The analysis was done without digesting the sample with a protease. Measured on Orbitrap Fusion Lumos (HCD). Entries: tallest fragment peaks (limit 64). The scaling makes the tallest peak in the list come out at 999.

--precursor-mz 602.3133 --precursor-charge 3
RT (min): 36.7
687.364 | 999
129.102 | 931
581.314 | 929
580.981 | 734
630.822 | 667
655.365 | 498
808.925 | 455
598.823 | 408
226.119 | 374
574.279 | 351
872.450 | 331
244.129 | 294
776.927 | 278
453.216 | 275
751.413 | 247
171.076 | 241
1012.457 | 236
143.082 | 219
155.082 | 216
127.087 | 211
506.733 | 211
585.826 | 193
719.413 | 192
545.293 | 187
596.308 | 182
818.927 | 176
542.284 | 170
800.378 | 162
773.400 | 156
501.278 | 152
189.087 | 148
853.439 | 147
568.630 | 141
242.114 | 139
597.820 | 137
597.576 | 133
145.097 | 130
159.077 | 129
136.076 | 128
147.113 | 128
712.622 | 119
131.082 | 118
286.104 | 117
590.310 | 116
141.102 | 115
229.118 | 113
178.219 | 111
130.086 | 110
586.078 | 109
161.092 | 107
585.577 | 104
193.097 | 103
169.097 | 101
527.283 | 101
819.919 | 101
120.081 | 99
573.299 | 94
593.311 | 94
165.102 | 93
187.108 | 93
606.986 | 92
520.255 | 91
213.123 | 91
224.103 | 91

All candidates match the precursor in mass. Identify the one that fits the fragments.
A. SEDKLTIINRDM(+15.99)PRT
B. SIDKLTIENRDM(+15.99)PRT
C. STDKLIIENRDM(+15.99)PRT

(C)
How many b and y ions does each candidate match? 4 for A, 4 for B and 10 for C.

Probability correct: 0.99
Fragment annotation: 520.255 -> y4 | 453.216 -> y7^2 +NRD | 574.279 -> y9^2 +IE | 630.822 -> y10^2 +I | 687.364 -> y11^2 +L | 751.413 -> y12^2 +K | 501.278 -> y12^3 | 808.925 -> y13^2 +D | 573.299 -> y14^3 +T | 189.087 -> b2 +ST | 545.293 -> b5 +DKL | 585.826 -> b10^2 | 542.284 -> y9-64^2 | 598.823 -> y10-64^2 | 655.365 -> y11-64^2 | 719.413 -> y12-64^2 | 776.927 -> y13-64^2 | 171.076 -> b2-18 | 286.104 -> b3-18 | 527.283 -> b5-18 | 161.092 -> a2 | 580.981 -> precursor-64^3 | 596.308 -> precursor-18^3 | 581.314 -> precursor-64^3+i